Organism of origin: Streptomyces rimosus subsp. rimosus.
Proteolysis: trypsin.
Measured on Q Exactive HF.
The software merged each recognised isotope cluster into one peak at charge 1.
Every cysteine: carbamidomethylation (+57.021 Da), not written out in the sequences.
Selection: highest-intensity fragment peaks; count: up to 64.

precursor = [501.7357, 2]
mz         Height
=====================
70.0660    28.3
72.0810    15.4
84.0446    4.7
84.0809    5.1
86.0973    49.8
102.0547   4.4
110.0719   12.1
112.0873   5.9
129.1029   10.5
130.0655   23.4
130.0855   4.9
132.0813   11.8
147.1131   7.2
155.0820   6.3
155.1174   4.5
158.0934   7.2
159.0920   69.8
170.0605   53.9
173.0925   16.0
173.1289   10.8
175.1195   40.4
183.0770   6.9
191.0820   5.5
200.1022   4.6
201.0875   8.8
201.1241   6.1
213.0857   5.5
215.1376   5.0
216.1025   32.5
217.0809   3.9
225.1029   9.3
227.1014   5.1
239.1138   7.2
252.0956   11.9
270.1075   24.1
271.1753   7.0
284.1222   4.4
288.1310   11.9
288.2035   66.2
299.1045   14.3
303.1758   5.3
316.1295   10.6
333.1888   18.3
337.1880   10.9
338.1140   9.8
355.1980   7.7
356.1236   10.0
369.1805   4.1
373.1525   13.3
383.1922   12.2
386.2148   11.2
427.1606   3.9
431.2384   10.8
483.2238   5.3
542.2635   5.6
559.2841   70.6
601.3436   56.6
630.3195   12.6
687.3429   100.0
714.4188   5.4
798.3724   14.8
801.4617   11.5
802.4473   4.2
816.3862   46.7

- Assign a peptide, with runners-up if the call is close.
  WEGAPEGTR
Confidence: near certain, 99%
Next best: none close

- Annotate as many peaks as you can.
  70.0660 [imm(P)], 84.0446 [imm(E-H2O)], 102.0547 [imm(E)], 112.0873 [imm(R-NH3)], 158.0934 [y1-NH3+], 159.0920 [imm(W)], 175.1195 [y1+], 227.1014 [internal PE], 284.1222 [internal PEG], 288.1310 [a2+], 316.1295 [b2+], 333.1888 [y3+], 373.1525 [b3+], 542.2635 [y5-NH3+], 559.2841 [y5+], 630.3195 [y6+], 687.3429 [y7+], 798.3724 [y8-H2O+], 816.3862 [y8+]

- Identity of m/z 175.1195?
  The peak at m/z 175.1195 comes from y1+, that is, the last residue (R), charge 1+.